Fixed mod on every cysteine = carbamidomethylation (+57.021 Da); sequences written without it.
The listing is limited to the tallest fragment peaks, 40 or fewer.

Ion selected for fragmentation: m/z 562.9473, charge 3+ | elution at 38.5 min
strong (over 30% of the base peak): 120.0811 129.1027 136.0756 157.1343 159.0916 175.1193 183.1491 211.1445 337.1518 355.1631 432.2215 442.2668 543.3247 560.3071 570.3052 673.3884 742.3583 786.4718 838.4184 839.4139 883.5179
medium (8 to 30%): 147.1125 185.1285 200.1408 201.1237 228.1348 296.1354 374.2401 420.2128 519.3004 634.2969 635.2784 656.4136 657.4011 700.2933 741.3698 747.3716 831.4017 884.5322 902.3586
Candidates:
  SFRNEITPGN(+0.98)FTFR, 0.75
  SFRN(+0.98)EITPGNFTFR, 0.10
The doubt is over which residue is modified.
Measured neutral mass: 1685.820 Da
Ion assignments (first sequence):
175.12 → y1 +R
570.31 → y4 +FTF
742.36 → y6 +GN(+0.98)
839.41 → y7 +P
420.21 → y7^2
634.30 → b5
747.37 → b6 +I
831.40 → b7-NH3
120.08 → imm(F)

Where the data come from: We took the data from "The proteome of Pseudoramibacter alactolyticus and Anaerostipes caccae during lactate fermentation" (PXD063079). Species listed for the study: Anaerostipes caccae and Pseudoramibacter alactolyticus. Digestion was done with trypsin. Acquisition details: instrument Q Exactive, fragmentation HCD.